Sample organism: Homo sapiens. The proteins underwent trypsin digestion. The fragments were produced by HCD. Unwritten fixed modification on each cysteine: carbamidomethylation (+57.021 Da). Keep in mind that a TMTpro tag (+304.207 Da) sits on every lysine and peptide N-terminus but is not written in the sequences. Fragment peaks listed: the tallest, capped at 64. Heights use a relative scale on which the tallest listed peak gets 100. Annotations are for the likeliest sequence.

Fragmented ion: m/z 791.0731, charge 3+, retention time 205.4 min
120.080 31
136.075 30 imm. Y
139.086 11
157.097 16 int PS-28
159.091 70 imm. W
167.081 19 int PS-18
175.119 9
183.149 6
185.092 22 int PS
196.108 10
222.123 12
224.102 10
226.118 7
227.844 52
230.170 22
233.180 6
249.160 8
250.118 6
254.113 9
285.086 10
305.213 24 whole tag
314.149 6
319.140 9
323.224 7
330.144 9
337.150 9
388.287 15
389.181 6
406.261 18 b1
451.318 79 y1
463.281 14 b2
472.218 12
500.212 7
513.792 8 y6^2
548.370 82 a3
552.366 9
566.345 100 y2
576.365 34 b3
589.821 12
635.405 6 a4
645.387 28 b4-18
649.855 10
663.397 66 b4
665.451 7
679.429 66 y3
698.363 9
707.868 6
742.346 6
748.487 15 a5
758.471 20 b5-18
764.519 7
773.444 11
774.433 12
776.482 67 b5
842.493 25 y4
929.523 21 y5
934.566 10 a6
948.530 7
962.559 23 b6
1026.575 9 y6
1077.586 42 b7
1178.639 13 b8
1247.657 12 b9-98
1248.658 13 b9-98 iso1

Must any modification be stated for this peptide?
Yes, it is modified: phosphorylation on S9.

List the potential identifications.
TGLSLWDTS[Phospho]PSYIDK 99%

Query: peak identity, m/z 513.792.
At m/z 513.792: y6^2, corresponding to the last 6 residues (PSYIDK), charge 2+.

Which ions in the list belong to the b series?
b1, b2, b3, b4, b5, b6, b7 and b8.

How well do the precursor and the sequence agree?
Theoretical m/z = 791.0741, thus error = -1.3 ppm.

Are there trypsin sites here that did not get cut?
There are none.